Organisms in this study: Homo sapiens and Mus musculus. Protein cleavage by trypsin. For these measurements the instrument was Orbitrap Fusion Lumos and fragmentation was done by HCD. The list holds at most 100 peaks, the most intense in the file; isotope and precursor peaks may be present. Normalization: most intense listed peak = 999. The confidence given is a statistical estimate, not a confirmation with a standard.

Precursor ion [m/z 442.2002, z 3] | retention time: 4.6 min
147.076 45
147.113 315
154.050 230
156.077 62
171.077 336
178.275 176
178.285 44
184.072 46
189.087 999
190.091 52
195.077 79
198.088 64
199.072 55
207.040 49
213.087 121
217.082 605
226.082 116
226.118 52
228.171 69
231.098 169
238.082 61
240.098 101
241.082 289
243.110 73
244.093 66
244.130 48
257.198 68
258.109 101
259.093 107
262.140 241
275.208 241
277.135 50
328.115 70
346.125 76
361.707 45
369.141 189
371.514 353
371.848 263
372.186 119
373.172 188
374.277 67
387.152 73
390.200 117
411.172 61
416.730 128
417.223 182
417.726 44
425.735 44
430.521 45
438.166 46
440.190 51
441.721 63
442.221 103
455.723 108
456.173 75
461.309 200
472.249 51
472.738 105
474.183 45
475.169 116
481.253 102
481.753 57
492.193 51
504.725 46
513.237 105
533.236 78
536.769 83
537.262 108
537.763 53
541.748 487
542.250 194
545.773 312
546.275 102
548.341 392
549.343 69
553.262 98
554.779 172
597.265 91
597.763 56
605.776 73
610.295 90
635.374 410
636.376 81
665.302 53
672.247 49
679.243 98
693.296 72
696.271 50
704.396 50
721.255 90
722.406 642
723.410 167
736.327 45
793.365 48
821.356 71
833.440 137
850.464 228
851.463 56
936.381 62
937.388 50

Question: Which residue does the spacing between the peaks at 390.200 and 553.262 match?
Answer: The separation is 163.062, consistent with tyrosine (Y) at residue mass 163.063.

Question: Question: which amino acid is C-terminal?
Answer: K = lysine.

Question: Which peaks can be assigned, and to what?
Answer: 541.75 y9²⁺, 147.11 y1, 262.14 y2, 542.25 y9²⁺ iso1, 373.17 y3-NH3, 372.19 y3-H2O, 390.20 y3, 226.08 b2-NH3, 455.72 y7²⁺, 513.24 y8²⁺, 553.26 y4, 597.27 y10-NH3²⁺, 533.24 y9-NH3²⁺, 243.11 b2, 605.78 y10²⁺, 597.76 y10-NH3²⁺ iso1, 277.14 y4²⁺, 244.13 y2-H2O, 504.73 y8-NH3²⁺, 736.33 y6-H2O

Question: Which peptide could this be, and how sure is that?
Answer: NQGDRSNYQDK, 0.99
Another precursor seems to contribute: SEEEQSSSSVKK, charge 3, m/z 442.21; its peaks: 217.08 b2, 275.21 y2, 346.13 b3, 374.28 y3, 461.31 y4, 475.17 b4, 548.34 y5, 635.37 y6, 722.41 y7, 850.46 y8